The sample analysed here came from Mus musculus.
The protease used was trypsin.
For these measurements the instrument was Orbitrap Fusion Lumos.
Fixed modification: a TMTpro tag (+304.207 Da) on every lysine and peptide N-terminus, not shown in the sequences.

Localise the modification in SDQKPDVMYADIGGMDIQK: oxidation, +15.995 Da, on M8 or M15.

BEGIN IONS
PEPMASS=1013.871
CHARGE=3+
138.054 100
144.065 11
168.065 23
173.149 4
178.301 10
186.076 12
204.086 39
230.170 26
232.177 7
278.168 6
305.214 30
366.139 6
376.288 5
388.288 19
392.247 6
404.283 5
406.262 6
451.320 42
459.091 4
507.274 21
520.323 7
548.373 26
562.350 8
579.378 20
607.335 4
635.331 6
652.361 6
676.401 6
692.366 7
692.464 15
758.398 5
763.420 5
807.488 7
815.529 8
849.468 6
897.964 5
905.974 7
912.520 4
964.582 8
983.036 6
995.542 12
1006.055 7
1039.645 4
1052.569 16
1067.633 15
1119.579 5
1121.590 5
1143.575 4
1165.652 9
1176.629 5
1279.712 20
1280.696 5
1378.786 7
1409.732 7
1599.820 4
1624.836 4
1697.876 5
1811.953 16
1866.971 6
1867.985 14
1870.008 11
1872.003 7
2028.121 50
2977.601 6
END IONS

The position is M8, as in SDQKPDVM(+15.99)YADIGGMDIQK. M8 fits y(6) at 995.542, y(7) at 1052.569 and y(8) at 1165.652; the alternative, M15, fails to.

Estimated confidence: 99%
Marked peaks:
y(1)	451.32
cleaved tag	305.21
b(2)	507.27
b(6)	1279.71
y(2)	579.38
y(7)	1052.57
b(4)	1067.63
y(3)	692.46
y(6)	995.54
y(8)	1165.65
y(2)-NH3	562.35
y(4)	807.49
b(7)	1378.79
b(3)	635.33
b(1)	392.25
b(8)++	763.42
y(9)	1280.70
a(4)	1039.65
a(3)	607.34